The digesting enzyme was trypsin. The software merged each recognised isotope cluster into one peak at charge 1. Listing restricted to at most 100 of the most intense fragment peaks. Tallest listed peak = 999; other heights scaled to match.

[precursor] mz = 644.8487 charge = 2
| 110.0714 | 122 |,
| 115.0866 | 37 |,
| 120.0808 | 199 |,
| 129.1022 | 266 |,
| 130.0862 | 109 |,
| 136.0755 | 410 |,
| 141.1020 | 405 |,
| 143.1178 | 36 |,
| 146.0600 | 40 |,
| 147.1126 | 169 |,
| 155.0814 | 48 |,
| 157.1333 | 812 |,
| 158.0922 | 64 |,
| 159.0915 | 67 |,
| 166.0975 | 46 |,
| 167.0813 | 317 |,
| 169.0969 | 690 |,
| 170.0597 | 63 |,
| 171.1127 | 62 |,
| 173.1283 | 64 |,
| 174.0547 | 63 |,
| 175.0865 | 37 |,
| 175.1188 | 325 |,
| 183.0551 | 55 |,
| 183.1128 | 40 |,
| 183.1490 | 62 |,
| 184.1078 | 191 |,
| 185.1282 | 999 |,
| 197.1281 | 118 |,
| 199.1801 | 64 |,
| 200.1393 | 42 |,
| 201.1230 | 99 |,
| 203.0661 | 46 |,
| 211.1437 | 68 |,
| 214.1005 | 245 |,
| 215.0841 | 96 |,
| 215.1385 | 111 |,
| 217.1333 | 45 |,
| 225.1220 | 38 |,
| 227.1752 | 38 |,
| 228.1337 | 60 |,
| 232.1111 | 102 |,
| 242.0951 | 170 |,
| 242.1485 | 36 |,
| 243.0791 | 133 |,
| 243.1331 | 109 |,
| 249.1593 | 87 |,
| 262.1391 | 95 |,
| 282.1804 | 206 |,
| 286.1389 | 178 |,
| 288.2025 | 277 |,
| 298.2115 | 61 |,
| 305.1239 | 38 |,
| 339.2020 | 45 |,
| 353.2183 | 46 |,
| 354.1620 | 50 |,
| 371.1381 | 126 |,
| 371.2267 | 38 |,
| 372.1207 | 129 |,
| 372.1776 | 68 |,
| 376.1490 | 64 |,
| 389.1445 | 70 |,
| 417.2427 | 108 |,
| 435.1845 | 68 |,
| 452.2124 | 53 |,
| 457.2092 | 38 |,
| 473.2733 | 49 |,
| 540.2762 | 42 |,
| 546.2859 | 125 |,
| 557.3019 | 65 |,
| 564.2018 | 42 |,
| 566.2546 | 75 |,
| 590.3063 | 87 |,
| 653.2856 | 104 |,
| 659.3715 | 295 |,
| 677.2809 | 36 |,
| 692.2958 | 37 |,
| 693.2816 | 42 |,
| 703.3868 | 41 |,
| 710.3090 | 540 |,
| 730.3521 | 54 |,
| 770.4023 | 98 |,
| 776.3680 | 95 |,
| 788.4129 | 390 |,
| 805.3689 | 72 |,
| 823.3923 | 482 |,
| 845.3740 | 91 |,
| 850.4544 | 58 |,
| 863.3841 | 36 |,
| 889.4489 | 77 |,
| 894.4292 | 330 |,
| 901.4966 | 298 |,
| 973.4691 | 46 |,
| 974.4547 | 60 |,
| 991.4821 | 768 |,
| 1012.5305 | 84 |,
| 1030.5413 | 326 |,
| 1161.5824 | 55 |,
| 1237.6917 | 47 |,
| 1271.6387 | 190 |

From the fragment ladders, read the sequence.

Precursor neutral mass is 1287.683 Da (m/z 644.8487, charge state 2+).

The y ions, taken from the C-terminus, build up from water plus a proton (19.018):
y1 147.1126: +128.0948 = K
y2 262.1391: +115.0265 = D
y3 452.2124: +190.0733 = W(+3.99)
y4 566.2546: +114.0422 = N
y5 653.2856: +87.0310 = S
y6 710.3090: +57.0234 = G
y7 823.3923: +113.0833 = L/I
y8 894.4292: +71.0369 = A
y9 991.4821: +97.0529 = P
The last y ion falls 297.21 short of MH+, which corresponds to a stretch of undetermined residues

From the N-terminus, the b series, with one proton (1.007) as its origin:
b2 185.1282: +184.1209 = a gap, perhaps A + L/I
b3 298.2115: +113.0833 = L/I

Combined: [184.1209 Da]LPALGSNW(+3.99)DK. These steps give only the mass of each gap. Each L may be isoleucine.

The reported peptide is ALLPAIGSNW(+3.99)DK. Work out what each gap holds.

Gap 184.1209 -> AL (184.121)
The peptide's calculated mass is 1287.682 Da.

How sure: 0.90
Assignments: b2 (185.1282) | a2 (157.1333) | y9 (991.4821) | y6 (710.3090) | y7 (823.3923) | y8 (894.4292) | y1-18 (129.1022) | internal LPA (282.1804) | y1 (147.1126) | y1-17 (130.0862) | y5 (653.2856) | y2 (262.1391) | y4 (566.2546) | y3-17 (435.1845) | imm. W (159.0915) | b3 (298.2115) | y9-17 (974.4547) | y3 (452.2124) | y9-18 (973.4691) | internal PAIG (339.2020) | y6-17 (693.2816) | internal PAIGSN (540.2762) | y6-18 (692.2958) | internal AIG (242.1485)